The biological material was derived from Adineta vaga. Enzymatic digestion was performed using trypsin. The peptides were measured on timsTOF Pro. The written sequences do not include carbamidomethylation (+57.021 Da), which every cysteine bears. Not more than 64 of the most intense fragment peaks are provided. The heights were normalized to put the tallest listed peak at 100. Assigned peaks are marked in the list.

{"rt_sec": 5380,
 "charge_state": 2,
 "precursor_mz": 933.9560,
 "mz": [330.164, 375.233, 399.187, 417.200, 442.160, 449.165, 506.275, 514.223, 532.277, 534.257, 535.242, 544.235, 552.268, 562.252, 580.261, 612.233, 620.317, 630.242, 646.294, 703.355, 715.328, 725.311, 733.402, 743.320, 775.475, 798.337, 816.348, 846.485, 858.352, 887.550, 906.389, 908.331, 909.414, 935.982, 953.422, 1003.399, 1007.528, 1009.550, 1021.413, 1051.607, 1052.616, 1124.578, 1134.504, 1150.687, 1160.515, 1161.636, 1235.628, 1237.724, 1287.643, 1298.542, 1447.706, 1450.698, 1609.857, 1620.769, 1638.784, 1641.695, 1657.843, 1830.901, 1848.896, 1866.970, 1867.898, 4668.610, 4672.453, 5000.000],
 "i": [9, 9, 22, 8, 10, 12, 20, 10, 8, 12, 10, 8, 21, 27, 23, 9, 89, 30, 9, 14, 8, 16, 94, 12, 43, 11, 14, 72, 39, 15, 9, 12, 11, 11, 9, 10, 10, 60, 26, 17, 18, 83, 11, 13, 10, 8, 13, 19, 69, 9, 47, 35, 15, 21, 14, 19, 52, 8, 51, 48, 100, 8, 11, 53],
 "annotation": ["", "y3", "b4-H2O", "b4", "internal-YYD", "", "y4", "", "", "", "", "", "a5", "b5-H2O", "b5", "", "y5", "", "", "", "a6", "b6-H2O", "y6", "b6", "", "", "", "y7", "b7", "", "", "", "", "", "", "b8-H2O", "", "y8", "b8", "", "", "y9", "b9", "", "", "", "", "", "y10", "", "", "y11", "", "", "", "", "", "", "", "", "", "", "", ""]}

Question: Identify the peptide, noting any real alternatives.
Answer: {"VDTTYYDYLINMSLR": "firm"}

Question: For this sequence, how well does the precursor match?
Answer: Against the calculated m/z of 933.9508, the error is +5.6 ppm.

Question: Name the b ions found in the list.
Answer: b4, b5, b6, b7, b8 and b9.

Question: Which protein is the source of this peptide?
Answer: DNA topoisomerase 2 (EDS130_LOCUS30261, A0A815D7Z0, Adineta ricciae), residues 1217 to 1231 (shared; other genes: 9).